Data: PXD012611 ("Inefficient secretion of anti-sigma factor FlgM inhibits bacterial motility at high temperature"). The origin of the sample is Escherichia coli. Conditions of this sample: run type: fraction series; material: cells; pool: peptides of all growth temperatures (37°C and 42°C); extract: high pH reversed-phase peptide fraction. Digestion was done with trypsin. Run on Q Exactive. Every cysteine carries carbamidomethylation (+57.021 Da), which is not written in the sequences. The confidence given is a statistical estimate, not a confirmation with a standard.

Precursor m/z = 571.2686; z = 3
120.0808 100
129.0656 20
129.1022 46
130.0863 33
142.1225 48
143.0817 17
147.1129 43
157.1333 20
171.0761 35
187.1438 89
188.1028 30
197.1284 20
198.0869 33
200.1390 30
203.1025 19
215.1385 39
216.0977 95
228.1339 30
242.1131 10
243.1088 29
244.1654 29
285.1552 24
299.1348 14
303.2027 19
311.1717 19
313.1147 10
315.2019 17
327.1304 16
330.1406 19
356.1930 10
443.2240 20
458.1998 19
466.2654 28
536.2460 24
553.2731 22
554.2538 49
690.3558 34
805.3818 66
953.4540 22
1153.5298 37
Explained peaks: y1 +K 147.1129, y3 +GV 303.2027, y4 +Y 466.2654, y6 +SH 690.3558, y7 +N(deam) 805.3818, y11 1153.5298, b2 +IT 215.1385, y1-H2O 129.1022, y1-NH3 130.0863, b2-H2O 197.1284, b3-H2O 311.1717, a2 187.1438, TN-CO internal 188.1028, TN-H2O internal 198.0869, TN internal 216.0977, imm. F 120.0808
Peptide candidates:
* ITNTEGGSFN(deam)SHYGVK (prob. 90%)
Mods: deamidation on N10
Monoisotopic mass: 1710.7849 Da
Error: -0.6 ppm
Explained intensity: 57%
Backbone bonds with an ion: 7 of 15
Observed mass: 1710.784 Da